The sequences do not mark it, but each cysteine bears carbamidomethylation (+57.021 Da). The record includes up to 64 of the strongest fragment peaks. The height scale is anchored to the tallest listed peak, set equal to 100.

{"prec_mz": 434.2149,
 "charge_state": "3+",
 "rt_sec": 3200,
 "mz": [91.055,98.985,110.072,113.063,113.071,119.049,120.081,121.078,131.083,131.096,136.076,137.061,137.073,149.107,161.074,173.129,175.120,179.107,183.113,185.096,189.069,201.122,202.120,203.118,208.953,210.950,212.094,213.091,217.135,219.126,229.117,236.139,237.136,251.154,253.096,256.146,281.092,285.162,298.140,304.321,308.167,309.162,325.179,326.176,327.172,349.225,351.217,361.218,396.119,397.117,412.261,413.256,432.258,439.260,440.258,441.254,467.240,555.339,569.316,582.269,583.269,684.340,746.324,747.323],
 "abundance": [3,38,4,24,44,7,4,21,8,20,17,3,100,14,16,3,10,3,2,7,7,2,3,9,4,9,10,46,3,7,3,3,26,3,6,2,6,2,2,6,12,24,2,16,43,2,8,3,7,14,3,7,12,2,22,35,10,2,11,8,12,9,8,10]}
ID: GMLDSLDHASVR, 90%
Modifications: none
Chemical formula: C53H89N17O19S
Theoretical neutral mass: 1299.6241 Da
Precursor mass error: -1.0 ppm
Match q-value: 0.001
Taxon: Anopheles gambiae
Observed mass: 1299.623 Da
Residues the ladder does not order: G1-M2, L3-L6, S10-V11
Peak annotations: 161.074 -> a2, 432.258 -> y4, 569.316 -> y5, 175.120 -> y1, 684.340 -> y6, 189.069 -> b2, 110.072 -> immonium H, 361.218 -> y3, 285.162 -> y5^2+

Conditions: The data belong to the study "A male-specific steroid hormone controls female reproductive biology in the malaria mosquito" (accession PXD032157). Species sampled: Anopheles gambiae str. PEST. The sample: material: female atrium (lower reproductive tract); treatment: mated to unlabelled male; time: 24 hours post-mating; extract: pellet (insoluble fraction). Proteins were proteolysed with trypsin. Instrument and fragmentation method: Q Exactive HF, HCD.